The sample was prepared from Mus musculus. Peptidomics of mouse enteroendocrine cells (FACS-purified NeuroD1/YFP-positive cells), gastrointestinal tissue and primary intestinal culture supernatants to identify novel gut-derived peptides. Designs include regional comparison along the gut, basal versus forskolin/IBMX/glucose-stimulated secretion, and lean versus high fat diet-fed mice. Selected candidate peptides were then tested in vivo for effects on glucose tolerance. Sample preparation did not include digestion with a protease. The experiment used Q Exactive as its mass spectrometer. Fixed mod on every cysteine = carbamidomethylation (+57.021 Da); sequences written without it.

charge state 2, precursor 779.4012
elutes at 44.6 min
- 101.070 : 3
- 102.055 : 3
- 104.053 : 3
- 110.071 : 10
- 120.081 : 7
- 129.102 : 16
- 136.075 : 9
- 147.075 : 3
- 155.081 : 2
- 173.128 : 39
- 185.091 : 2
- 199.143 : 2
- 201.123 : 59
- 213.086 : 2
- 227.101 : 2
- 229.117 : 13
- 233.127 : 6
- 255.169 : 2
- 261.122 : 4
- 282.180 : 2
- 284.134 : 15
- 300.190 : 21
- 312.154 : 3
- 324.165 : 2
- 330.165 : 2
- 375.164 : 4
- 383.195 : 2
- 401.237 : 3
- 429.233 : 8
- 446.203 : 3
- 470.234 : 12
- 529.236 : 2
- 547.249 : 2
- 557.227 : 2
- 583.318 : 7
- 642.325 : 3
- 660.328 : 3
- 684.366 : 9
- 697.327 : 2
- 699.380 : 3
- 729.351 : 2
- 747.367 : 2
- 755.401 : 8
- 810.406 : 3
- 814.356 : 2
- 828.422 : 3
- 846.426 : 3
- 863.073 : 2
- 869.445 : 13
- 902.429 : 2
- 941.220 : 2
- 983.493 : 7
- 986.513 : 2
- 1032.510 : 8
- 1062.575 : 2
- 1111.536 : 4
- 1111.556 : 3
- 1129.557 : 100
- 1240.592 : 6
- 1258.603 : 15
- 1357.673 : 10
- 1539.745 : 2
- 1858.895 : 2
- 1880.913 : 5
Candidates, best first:
1. TVVEPYNATLSVHQ 99%
Mods: none
Molecular formula: C69H108N18O23
Monoisotopic mass: 1556.7835 Da
Precursor error: +2.8 ppm
Share of listed intensity explained: 81%
Backbone bonds with an ion: 11 of 13
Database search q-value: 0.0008
Measured neutral mass: 1556.788 Da
Ion assignments:
- 101.070 : 3 Q immonium
- 102.055 : 3 E immonium
- 104.053 : 3 unassigned
- 110.071 : 10 H immonium
- 120.081 : 7 unassigned
- 129.102 : 16 unassigned
- 136.075 : 9 Y immonium
- 147.075 : 3 y1
- 155.081 : 2 unassigned
- 173.128 : 39 a2
- 185.091 : 2 unassigned
- 199.143 : 2 internal VV
- 201.123 : 59 b2
- 213.086 : 2 unassigned
- 227.101 : 2 internal EP
- 229.117 : 13 internal VE
- 233.127 : 6 internal PY-CO
- 255.169 : 2 unassigned
- 261.122 : 4 internal PY
- 282.180 : 2 b3-H2O
- 284.134 : 15 y2
- 300.190 : 21 b3
- 312.154 : 3 unassigned
- 324.165 : 2 internal SVH
- 330.165 : 2 unassigned
- 375.164 : 4 internal PYN
- 383.195 : 2 unassigned
- 401.237 : 3 a4
- 429.233 : 8 b4
- 446.203 : 3 internal PYNA
- 470.234 : 12 y4
- 529.236 : 2 unassigned
- 547.249 : 2 internal PYNAT
- 557.227 : 2 unassigned
- 583.318 : 7 y5
- 642.325 : 3 unassigned
- 660.328 : 3 internal PYNATL
- 684.366 : 9 y6
- 697.327 : 2 unassigned
- 699.380 : 3 unassigned
- 729.351 : 2 unassigned
- 747.367 : 2 unassigned
- 755.401 : 8 y7
- 810.406 : 3 unassigned
- 814.356 : 2 unassigned
- 828.422 : 3 unassigned
- 846.426 : 3 unassigned
- 863.073 : 2 unassigned
- 869.445 : 13 y8
- 902.429 : 2 unassigned
- 941.220 : 2 unassigned
- 983.493 : 7 unassigned
- 986.513 : 2 unassigned
- 1032.510 : 8 y9
- 1062.575 : 2 unassigned
- 1111.536 : 4 unassigned
- 1111.556 : 3 y10-H2O
- 1129.557 : 100 y10
- 1240.592 : 6 y11-H2O
- 1258.603 : 15 y11
- 1357.673 : 10 y12
- 1539.745 : 2 unassigned
- 1858.895 : 2 unassigned
- 1880.913 : 5 unassigned